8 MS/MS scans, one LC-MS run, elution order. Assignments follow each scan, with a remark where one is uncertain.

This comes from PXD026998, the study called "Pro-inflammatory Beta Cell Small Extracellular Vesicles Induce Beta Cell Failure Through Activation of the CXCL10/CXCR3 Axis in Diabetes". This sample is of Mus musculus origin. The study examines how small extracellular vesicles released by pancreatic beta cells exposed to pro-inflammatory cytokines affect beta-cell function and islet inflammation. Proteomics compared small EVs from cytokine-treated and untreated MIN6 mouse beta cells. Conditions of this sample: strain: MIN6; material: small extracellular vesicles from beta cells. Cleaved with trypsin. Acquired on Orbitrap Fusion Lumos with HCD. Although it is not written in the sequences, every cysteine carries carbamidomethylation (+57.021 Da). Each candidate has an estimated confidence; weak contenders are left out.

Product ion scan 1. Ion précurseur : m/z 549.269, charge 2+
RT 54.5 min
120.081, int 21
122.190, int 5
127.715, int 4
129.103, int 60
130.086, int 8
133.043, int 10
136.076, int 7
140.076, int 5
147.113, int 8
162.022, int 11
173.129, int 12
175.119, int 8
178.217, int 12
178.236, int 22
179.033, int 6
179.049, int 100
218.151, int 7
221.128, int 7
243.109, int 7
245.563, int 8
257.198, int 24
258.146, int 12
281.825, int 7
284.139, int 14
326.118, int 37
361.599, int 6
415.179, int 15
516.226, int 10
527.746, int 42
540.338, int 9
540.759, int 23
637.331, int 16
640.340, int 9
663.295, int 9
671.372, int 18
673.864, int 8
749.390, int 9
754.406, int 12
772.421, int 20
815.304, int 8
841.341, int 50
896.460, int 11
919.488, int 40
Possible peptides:
1. KKPWMTFC: very strong
Explained intensity: 55%
Cleavage: one end was not made by the enzyme
Residues whose order the peaks leave open: P3-M5
Labelled peaks: {"179.049": "y1", "841.341": "y6", "919.488": "b7", "326.118": "y2", "257.198": "b2", "540.759": "p-NH3²⁺", "120.081": "immonium F", "772.421": "b6", "671.372": "b5", "415.179": "int(PWM)", "284.139": "int(PW)", "754.406": "b6-H2O", "133.043": "immonium C(cam)", "516.226": "int(PWMT)", "663.295": "int(PWMTF)"}

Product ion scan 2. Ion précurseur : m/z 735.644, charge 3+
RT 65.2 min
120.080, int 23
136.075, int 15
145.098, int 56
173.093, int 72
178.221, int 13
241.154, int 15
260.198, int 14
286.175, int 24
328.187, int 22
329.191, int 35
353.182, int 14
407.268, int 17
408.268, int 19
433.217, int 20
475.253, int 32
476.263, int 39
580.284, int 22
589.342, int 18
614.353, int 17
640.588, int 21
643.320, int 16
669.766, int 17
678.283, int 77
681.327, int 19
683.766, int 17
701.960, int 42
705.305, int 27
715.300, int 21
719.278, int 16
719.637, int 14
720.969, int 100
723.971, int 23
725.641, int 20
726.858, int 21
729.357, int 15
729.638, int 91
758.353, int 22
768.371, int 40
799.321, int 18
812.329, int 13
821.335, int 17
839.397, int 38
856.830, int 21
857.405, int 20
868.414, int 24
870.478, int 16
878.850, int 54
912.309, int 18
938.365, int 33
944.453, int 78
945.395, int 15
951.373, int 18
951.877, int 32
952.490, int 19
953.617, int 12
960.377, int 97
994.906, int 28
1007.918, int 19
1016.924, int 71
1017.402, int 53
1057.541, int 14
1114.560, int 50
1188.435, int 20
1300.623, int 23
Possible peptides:
1. TALYDESCSSTLASTFSNGR plus a calcium ion in place of two protons (+37.947 Da), site not determined: strong
Labelled peaks: {"960.377": "y17²⁺", "729.638": "p-H2O³⁺", "678.283": "y18³⁺", "173.093": "b2", "1016.924": "y18²⁺", "145.098": "a2", "878.850": "y16²⁺", "701.960": "y19³⁺", "768.371": "y7", "839.397": "y8", "951.877": "y17-NH3²⁺", "286.175": "b3", "120.080": "immonium F", "580.284": "y5", "640.588": "y17³⁺", "433.217": "y4", "952.490": "y9", "1007.918": "y18-H2O²⁺", "681.327": "y6", "951.373": "y17-H2O²⁺", "821.335": "y15²⁺", "136.075": "immonium Y", "812.329": "y15-H2O²⁺"}

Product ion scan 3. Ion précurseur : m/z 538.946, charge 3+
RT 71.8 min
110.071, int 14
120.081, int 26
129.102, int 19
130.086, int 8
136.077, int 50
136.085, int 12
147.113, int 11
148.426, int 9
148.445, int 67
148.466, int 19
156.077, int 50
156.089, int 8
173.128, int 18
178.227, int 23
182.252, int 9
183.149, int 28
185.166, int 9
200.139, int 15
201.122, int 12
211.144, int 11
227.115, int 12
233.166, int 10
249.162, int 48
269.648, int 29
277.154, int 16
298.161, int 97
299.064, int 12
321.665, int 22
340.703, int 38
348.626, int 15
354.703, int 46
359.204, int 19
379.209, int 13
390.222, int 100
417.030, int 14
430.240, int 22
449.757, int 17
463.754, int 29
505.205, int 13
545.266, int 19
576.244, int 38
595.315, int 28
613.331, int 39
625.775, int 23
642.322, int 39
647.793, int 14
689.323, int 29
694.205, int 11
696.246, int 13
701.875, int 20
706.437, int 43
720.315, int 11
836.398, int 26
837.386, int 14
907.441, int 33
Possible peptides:
1. RFPHGIAFLADYAH: very strong
Explained intensity: 49%
Cleavage: one end was not made by the enzyme
Residues whose order the peaks leave open: R1-P3
Labelled peaks: {"390.222": "b7²⁺", "298.161": "b5²⁺", "156.077": "y1", "136.077": "immonium Y", "354.703": "b6²⁺", "613.331": "b11²⁺", "576.244": "y5", "907.441": "y8", "269.648": "b4²⁺", "463.754": "b8²⁺", "689.323": "y6", "595.315": "b5", "120.081": "immonium F", "836.398": "y7", "110.071": "immonium H", "505.205": "y4", "379.209": "int(HGIA)", "227.115": "y2", "201.122": "b3²⁺"}

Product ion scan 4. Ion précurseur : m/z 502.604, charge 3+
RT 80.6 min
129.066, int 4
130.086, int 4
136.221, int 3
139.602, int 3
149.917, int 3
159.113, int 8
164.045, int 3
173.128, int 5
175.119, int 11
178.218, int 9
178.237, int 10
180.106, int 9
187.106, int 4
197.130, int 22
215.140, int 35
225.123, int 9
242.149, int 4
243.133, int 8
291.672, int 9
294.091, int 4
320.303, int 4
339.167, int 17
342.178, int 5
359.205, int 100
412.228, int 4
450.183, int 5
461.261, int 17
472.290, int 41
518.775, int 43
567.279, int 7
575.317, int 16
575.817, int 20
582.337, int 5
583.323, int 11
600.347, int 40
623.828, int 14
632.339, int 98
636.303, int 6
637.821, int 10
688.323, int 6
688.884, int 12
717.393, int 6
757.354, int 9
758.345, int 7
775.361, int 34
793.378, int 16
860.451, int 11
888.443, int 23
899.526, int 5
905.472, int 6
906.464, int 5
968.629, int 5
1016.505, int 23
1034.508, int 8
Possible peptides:
1. ELNLDVSIQLPSR plus a sodium ion in place of a proton (+21.982 Da), site not determined: strong
Labelled peaks: {"359.205": "y3", "632.339": "y11²⁺", "518.775": "y9²⁺", "472.290": "y4", "600.347": "y5", "215.140": "a2", "775.361": "b7-H2O", "1016.505": "b9-H2O", "888.443": "b8-H2O", "575.817": "y10²⁺ 13C", "339.167": "b3-H2O", "575.317": "y10²⁺", "793.378": "b7", "623.828": "y11-NH3²⁺", "688.884": "y12²⁺", "583.323": "y5-NH3", "175.119": "y1", "225.123": "b2-H2O", "180.106": "y3²⁺", "291.672": "y5-H2O²⁺", "1034.508": "b9", "159.113": "int(VS-CO)", "243.133": "b2", "688.323": "b6-H2O", "906.464": "b8", "899.526": "y8", "582.337": "y5-H2O", "342.178": "y3-NH3", "187.106": "int(VS)", "242.149": "int(IQ)"}

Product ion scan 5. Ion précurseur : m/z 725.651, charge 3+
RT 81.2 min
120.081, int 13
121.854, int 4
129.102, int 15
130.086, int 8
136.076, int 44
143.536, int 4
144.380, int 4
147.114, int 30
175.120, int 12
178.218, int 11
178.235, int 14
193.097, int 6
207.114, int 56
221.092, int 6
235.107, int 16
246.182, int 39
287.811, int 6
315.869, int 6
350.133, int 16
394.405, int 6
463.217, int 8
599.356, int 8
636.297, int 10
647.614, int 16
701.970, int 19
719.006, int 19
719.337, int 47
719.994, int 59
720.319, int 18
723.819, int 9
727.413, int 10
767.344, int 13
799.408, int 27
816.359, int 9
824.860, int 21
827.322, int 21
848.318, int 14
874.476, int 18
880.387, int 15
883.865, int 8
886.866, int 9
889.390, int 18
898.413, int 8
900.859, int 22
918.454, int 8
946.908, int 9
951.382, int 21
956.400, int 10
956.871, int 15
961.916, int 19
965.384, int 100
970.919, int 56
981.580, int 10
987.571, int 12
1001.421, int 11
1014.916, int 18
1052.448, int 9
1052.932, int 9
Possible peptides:
1. AYYEDSPQQVFSAEFEVK plus a potassium ion in place of a proton (+37.956 Da), site not determined: weak
Labelled peaks: {"970.919": "y16²⁺", "207.114": "a2", "136.076": "immonium Y", "246.182": "y2", "147.114": "y1", "824.860": "y14²⁺", "961.916": "y16-H2O²⁺", "701.970": "y17³⁺", "889.390": "y15²⁺", "235.107": "b2", "647.614": "y16³⁺", "129.102": "y1-H2O", "880.387": "y15-H2O²⁺", "120.081": "immonium F", "767.344": "y13²⁺", "1052.448": "y17²⁺", "816.359": "y14-NH3²⁺", "130.086": "y1-NH3"}

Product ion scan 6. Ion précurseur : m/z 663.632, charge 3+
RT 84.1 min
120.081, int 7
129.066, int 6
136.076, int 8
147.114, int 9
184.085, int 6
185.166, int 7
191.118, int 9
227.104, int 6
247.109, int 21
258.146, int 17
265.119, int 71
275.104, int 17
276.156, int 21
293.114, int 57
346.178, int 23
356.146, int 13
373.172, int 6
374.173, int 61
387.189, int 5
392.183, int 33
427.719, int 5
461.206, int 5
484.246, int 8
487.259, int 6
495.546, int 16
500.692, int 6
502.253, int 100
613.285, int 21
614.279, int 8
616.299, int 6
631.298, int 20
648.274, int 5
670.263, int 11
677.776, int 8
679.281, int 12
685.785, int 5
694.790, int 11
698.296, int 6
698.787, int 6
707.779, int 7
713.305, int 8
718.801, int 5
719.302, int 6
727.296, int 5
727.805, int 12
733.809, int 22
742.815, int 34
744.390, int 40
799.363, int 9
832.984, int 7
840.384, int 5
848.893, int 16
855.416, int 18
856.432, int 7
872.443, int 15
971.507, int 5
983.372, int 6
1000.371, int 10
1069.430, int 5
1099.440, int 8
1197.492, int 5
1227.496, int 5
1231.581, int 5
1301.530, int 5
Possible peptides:
1. EYVLPSFEVQLEPEEK with an iron(III) ion in place of three protons (+52.911 Da) (unlocalised): strong
Labelled peaks: {"502.253": "y4", "265.119": "a2", "374.173": "b3-H2O", "293.114": "b2", "744.390": "y6", "742.815": "y12²⁺", "392.183": "b3", "733.809": "y12-H2O²⁺", "276.156": "y2", "613.285": "y5-H2O", "631.298": "y5", "855.416": "y7-NH3", "258.146": "y2-H2O", "275.104": "b2-H2O", "848.893": "y14²⁺", "872.443": "y7", "356.146": "int(EPE)", "1000.371": "b8-H2O", "147.114": "y1", "799.363": "y13²⁺", "484.246": "y4-H2O", "136.076": "immonium Y", "1099.440": "b9-H2O", "614.279": "y5-NH3", "120.081": "immonium F", "487.259": "b4-H2O", "227.104": "int(EP)", "1227.496": "b10-H2O", "971.507": "y8", "387.189": "y3-H2O", "427.719": "y7-H2O²⁺", "840.384": "y14-NH3²⁺"}

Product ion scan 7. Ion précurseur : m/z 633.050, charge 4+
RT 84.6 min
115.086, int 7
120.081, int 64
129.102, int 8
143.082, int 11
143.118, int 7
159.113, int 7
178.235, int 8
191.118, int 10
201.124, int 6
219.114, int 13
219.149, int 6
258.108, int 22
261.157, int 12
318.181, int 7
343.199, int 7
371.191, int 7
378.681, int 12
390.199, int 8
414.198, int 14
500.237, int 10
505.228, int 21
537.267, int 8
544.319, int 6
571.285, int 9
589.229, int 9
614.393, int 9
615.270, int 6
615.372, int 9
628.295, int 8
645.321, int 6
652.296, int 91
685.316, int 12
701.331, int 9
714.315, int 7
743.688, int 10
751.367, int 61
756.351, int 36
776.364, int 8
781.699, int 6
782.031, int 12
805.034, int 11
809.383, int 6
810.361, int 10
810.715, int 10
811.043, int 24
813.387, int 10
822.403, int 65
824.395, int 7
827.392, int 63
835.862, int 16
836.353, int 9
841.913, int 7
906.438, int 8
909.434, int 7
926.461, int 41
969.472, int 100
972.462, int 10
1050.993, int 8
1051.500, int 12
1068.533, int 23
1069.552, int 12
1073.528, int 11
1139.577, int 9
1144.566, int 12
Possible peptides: none found

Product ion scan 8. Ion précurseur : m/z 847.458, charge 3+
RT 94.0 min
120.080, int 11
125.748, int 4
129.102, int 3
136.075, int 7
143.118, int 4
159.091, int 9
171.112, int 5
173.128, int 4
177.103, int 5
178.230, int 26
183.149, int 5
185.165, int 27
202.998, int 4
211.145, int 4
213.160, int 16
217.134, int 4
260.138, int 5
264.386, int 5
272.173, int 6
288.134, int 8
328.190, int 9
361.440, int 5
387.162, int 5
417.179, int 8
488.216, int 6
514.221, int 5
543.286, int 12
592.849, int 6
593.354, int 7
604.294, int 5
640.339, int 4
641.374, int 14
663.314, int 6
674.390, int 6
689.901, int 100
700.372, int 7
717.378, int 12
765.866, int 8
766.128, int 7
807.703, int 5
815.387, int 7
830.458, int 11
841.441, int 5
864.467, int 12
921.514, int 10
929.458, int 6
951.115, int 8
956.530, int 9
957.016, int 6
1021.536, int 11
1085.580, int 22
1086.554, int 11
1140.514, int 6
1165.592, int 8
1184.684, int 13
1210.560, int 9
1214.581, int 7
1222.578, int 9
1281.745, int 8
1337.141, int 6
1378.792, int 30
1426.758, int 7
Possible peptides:
1. IVTWEALAYDPPPWVKPFVSPK: strong
Explained intensity: 50%
Cleavage: one end was not made by the enzyme
Residues whose order the peaks leave open: I1-V2, T3-E5, A8-D10, P13-K16, P17-K22
Labelled peaks: {"689.901": "y12²⁺", "1378.792": "y12", "185.165": "a2", "213.160": "b2", "641.374": "y11²⁺", "1184.684": "y10", "864.467": "y15²⁺", "120.080": "immonium F", "159.091": "immonium W", "956.530": "y17²⁺", "288.134": "int(TW)", "417.179": "int(TWE)", "1281.745": "y11", "593.354": "y10²⁺ 13C", "700.372": "b6", "136.075": "immonium Y", "674.390": "y6", "488.216": "int(TWEA)", "592.849": "y10²⁺", "260.138": "int(TW-CO)", "129.102": "y1-H2O"}